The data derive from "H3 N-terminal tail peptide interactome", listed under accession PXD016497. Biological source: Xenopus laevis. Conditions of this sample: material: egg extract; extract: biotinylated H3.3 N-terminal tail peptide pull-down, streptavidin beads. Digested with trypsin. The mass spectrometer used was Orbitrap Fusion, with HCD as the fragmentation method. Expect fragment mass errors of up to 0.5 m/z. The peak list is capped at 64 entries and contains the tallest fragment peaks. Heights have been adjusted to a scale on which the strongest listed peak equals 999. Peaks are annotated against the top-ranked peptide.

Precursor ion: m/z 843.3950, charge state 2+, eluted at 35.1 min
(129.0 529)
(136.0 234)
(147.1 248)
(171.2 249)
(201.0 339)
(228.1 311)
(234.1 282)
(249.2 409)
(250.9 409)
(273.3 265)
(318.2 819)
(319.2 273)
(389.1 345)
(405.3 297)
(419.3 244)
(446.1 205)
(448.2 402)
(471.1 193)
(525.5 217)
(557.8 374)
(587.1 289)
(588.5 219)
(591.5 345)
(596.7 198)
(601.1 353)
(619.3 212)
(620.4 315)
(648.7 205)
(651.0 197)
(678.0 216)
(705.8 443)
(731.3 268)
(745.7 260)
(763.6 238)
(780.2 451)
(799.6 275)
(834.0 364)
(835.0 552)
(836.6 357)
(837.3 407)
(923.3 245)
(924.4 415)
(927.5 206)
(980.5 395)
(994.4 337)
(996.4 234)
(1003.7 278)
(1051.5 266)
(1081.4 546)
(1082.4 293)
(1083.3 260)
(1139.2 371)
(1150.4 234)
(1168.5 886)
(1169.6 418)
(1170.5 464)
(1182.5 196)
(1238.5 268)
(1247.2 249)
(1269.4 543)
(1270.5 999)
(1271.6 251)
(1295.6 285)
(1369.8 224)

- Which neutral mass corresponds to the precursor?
  Subtract 1.00728 from the m/z and multiply the result by 2: 1684.775 Da.

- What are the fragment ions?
  1168.5 y12
318.2 b3
1081.4 y11
1269.4 y13
129.0 y1-H2O
1169.6 y12 iso1
448.2 y4
834.0 precursor-H2O^2
994.4 y10
1082.4 y11 iso1
1238.5 b13
147.1 y1
923.3 y9
1150.4 y12-H2O

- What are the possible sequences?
  FGIVTSSASGTDDTEAK
Confidence: almost certain, 99%

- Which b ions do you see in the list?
  b3 and b13.

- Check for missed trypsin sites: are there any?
  Missed cleavages: none.

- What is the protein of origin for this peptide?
  SAP domain containing ribonucleoprotein S homeolog isoform X1 (sarnp.S, A0A8J0UHN8), residues 189 to 205.